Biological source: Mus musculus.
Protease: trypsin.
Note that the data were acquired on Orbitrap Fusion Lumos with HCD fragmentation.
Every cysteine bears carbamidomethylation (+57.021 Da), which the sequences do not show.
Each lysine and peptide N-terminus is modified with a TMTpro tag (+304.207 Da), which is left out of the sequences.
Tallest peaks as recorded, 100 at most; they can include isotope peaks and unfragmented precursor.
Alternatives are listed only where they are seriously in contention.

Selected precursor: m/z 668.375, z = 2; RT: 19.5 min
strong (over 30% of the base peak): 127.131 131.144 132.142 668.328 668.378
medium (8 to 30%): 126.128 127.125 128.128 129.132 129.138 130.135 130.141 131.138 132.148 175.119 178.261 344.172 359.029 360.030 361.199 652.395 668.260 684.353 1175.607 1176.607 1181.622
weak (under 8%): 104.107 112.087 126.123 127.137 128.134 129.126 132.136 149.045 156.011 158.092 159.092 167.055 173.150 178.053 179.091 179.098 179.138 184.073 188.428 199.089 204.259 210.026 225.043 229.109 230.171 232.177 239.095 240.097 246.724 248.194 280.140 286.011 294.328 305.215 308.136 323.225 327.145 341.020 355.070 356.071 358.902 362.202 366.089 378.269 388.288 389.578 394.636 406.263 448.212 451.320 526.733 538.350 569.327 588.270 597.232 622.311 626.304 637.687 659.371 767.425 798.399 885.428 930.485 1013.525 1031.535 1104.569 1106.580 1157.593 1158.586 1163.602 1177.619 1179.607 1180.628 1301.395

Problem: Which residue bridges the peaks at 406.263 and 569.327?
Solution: The observed gap, 163.064, agrees with the residue mass of tyrosine (Y), 163.063.

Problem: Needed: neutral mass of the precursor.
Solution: In daltons, 1334.735, from (m/z − 1.00728) × 2.

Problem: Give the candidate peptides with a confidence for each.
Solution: TYDGGSK 95%

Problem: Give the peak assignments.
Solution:
* 451.320 = y1
* 538.350 = y2
* 652.395 = y4
* 767.425 = y5
* 930.485 = y6
* 406.263 = b1
* 569.327 = b2
* 684.353 = b3
* 798.399 = b5
* 885.428 = b6
* 378.269 = a1
* 659.371 = prec-H2O^2+
* 668.378 = prec^2+
* 305.215 = tag ion
* 126.123 = tag reporter
* 126.128 = tag reporter
* 127.125 = tag reporter
* 127.131 = tag reporter
* 127.137 = tag reporter
* 128.128 = tag reporter
* 128.134 = tag reporter
* 129.126 = tag reporter
* 129.132 = tag reporter
* 129.138 = tag reporter
* 130.135 = tag reporter
* 130.141 = tag reporter
* 131.138 = tag reporter
* 131.144 = tag reporter
* 132.136 = tag reporter
* 132.142 = tag reporter
* 132.148 = tag reporter

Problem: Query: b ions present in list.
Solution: b1, b2, b3, b5 and b6.

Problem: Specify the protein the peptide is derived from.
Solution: Titin (Ttn, A2ASS6), residues 24252 to 24258.

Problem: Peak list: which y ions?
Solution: y1, y2, y4, y5 and y6.

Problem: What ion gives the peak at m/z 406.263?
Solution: m/z 406.263, ion b1, the first residue (T), charge 1+.